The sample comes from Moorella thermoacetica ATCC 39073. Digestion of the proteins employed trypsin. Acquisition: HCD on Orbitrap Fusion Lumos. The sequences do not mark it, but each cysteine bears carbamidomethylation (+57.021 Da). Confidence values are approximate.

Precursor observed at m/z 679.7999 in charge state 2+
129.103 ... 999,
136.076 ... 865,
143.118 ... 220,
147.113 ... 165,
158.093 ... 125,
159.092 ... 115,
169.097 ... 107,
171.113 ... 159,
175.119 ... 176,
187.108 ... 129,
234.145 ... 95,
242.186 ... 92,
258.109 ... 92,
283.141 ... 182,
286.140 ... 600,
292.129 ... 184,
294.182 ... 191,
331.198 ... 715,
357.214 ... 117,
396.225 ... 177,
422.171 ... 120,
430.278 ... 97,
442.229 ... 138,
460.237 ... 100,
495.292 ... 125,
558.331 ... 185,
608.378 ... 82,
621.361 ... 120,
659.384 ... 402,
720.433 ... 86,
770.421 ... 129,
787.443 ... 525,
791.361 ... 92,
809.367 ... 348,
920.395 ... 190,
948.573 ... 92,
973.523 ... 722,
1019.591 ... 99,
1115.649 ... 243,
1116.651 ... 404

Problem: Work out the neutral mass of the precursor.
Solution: 1357.585 Da [(m/z − 1.00728) × 2].

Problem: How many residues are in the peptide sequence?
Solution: Number of residues: 11.

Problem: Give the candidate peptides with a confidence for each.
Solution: [-17.0265]-QFYQEGYEPSK
Probability correct: 99%

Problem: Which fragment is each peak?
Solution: 147.11 is y1; 234.15 is y2; 331.20 is y3; 460.24 is y4; 809.37 is y7; 422.17 is b3; 129.10 is y1-H2O; 442.23 is y4-H2O; 791.36 is y7-H2O; 920.40 is y8-NH3; 136.08 is imm. Y
Probable second peptide in the scan: GLDVWQTQAAIR (2+, m/z 679.37): 171.11 is b2; 175.12 is y1; 286.14 is b3; 430.28 is y4; 659.38 is y6; 787.44 is y7; 973.52 is y8